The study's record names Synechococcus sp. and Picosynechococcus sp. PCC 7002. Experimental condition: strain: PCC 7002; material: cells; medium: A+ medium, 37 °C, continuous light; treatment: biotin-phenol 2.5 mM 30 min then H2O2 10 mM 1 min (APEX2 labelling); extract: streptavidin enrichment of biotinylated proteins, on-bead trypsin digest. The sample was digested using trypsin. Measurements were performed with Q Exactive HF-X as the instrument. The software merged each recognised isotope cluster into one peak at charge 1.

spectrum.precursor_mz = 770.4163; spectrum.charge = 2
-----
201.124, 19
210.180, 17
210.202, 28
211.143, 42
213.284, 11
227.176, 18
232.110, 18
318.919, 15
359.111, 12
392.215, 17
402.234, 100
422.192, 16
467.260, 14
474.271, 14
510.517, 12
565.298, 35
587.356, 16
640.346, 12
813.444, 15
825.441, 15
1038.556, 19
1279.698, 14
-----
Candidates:
1. ILM[+15.9949]QGGVFLYPGTK - fairly confident, 90%
Formula: C72H114N16O19S
Calculated monoisotopic mass: 1538.8167 Da
Explained intensity: 39%
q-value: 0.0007
Protein: Fructose-1,6-bisphosphatase class 1 (fbp, B1XNG1)
Residues: 263-276
Precursor neutral mass: 1538.818 Da
Assigned peaks:
402.234 → y4
565.298 → y5
1038.556 → y10
227.176 → b2
825.441 → y7